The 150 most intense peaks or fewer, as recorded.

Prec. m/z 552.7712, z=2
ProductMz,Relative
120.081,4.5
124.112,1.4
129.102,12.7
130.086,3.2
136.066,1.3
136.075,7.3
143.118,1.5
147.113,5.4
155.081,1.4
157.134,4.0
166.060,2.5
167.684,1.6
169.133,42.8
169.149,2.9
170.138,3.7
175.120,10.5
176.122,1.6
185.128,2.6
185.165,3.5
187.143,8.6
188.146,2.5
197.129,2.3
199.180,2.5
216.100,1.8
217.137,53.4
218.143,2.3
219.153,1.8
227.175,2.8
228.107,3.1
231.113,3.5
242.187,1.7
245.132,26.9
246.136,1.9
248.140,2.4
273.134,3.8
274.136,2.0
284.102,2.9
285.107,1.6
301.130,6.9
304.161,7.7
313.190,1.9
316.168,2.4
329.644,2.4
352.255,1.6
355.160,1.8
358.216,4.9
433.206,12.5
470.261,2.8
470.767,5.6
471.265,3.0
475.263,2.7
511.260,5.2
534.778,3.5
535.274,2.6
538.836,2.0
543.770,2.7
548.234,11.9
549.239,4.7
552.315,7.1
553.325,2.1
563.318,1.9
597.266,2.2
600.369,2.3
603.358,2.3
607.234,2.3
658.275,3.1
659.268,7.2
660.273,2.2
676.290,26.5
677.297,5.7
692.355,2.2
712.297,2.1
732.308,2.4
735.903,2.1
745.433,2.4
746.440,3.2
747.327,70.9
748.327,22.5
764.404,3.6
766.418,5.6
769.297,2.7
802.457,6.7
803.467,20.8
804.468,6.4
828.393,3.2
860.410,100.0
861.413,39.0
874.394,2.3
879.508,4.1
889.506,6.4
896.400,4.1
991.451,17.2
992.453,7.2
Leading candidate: LMLAQDEER
How sure: confident
Other possibilities: none
Elemental formula: C45H77N13O17S; Calculated monoisotopic mass: 1103.5281 Da; Precursor error: -0.2 ppm; Cleavages seen: 8 of 8; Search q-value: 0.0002; Protein: Exportin-T (XPOT, O43592); Observed mass: 1103.528 Da; Residues whose order the peaks leave open: none
Labelled peaks:
internal LA-CO	157.134
y1	175.120
y1 iso1	176.122
internal LA	185.128
a2	217.137
a2 iso1	218.143
b2	245.132
b2 iso1	246.136
y2	304.161
internal LAQ	313.190
internal MLA	316.168
y5-H2O 2+	329.644
b3	358.216
y3	433.206
p-H2O 2+	543.770
y4	548.234
y4 iso1	549.239
y5-H2O	658.275
y5-NH3	659.268
y5-NH3 iso1	660.273
y5	676.290
y5 iso1	677.297
y6	747.327
y6 iso1	748.327
y7	860.410
y7 iso1	861.413
y8	991.451
y8 iso1	992.453

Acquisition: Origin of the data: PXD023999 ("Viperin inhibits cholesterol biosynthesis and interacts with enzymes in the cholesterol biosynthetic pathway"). This one is from Homo sapiens. The sample: strain: HEK293T; material: cells; genotype: 3x-FLAG empty vector; treatment: anti-FLAG pull-down; extract: anti-FLAG immunoprecipitation. For digestion, trypsin was used. Instrument: Orbitrap Fusion; fragmentation: HCD.